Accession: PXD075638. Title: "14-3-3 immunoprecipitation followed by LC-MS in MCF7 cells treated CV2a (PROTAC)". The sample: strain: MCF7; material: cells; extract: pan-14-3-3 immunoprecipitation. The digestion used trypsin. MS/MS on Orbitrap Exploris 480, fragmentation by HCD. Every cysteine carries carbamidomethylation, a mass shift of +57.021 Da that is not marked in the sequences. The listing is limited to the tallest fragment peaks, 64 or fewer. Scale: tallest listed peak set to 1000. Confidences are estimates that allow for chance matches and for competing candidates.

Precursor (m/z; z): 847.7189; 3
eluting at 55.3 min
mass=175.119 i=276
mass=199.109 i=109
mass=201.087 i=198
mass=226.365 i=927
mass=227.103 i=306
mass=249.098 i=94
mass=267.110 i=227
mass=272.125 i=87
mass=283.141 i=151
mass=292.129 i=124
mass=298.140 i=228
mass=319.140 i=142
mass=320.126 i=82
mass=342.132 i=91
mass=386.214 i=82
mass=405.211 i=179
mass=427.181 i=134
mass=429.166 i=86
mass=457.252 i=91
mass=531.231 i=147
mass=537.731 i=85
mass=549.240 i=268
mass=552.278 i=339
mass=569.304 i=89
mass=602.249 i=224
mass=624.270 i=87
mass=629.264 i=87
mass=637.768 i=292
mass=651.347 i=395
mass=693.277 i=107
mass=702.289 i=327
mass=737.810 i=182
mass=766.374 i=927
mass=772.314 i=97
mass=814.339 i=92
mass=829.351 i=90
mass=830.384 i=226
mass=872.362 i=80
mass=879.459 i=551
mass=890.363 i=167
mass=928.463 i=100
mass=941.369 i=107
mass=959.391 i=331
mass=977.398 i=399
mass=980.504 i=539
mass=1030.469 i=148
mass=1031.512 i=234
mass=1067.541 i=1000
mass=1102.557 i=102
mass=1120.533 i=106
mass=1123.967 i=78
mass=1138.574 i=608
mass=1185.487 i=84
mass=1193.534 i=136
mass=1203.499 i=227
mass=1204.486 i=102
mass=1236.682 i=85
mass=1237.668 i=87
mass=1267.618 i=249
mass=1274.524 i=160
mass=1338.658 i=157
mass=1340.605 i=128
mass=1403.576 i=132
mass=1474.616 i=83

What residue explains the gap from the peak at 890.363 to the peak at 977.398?
The match is serine (S): gap 87.035, residue mass 87.032.

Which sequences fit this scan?
EHPGQPEDSPEAEASTLDVFTER, probability 0.99

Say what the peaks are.
1067.541	y9
766.374	y6
1138.574	y10
879.459	y7
980.504	y8
977.398	b9
651.347	y5
552.278	y4
959.391	b9-H2O
702.289	b13++
227.103	internal-PE
637.768	b12++
175.119	y1
549.240	b5
1267.618	y11
298.140	internal-PEA
267.110	b2
1203.499	b11
602.249	b11++
201.087	internal-EA
737.810	b14++
405.211	y3
890.363	b8
1274.524	b12
1338.658	y12
283.141	internal-PGQ
531.231	b5-H2O
427.181	internal-PEAE
1403.576	b13
199.109	internal-PE-CO
693.277	b13-H2O++
772.314	b15-H2O++
249.098	b2-H2O
342.132	internal-PED
272.125	internal-AEA
629.264	b6-NH3
537.731	b10++
1185.487	b11-H2O
1474.616	b14
872.362	b8-H2O